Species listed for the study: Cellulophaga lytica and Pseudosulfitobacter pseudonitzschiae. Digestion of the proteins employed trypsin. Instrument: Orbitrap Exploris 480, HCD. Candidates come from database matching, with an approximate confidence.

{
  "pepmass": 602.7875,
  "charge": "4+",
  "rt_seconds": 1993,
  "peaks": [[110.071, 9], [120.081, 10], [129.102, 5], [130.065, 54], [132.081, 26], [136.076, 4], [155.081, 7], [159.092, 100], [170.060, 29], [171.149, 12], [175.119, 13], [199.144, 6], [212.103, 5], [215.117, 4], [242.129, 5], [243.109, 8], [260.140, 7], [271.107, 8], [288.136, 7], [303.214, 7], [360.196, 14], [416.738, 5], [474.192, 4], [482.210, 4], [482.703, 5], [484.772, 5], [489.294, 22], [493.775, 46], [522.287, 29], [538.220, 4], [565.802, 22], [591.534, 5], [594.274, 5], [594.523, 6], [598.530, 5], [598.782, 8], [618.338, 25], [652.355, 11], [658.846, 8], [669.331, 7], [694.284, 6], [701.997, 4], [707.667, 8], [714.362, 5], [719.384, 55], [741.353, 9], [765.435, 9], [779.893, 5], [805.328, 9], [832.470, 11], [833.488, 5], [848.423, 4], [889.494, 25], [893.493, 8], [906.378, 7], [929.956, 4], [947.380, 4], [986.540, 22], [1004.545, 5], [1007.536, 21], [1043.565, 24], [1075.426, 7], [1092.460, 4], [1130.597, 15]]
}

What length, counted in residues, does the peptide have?
It contains 19 residues.

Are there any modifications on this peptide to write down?
No.

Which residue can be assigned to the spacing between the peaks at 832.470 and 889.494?
A difference of 57.024 is observed; it matches glycine (G), residue mass 57.021.

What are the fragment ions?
[(175.119, "y1 +R"), (303.214, "y2 +K"), (489.294, "y3 +W"), (618.338, "y4 +E"), (719.384, "y5 +T"), (360.196, "y5++"), (832.470, "y6 +L"), (416.738, "y6++"), (889.494, "y7 +G"), (986.540, "y8 +P"), (493.775, "y8++"), (1043.565, "y9 +G"), (522.287, "y9++"), (1130.597, "y10 +S"), (565.802, "y10++"), (658.846, "y11++ +W"), (779.893, "y13++ +NQ"), (848.423, "y14++ +H"), (929.956, "y15++ +Y"), (669.331, "y16+++ +F"), (707.667, "y17+++ +D"), (741.353, "y18+++ +T"), (288.136, "b2 +WT"), (482.703, "b7++"), (1092.460, "b8 +Q"), (484.772, "y8-H2O++"), (714.362, "y12-NH3++"), (474.192, "b7-NH3++"), (1075.426, "b8-NH3"), (538.220, "b8-NH3++"), (260.140, "a2"), (598.530, "p-NH3++++"), (155.081, "GP internal"), (212.103, "GPG internal"), (243.109, "NQ internal"), (110.071, "H immonium"), (120.081, "F immonium"), (136.076, "Y immonium"), (159.092, "W immonium"), (598.782, "p-NH3++++ isotope")]

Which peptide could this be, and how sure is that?
WTDFYHNQWSGPGLTEWKR - 99%

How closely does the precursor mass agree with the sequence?
That is an error of +3.1 ppm, since the calculated m/z is 602.7856.

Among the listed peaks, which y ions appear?
y1, y2, y3, y4, y5, y6, y7, y8, y9, y10, y11, y13, y14, y15, y16, y17 and y18.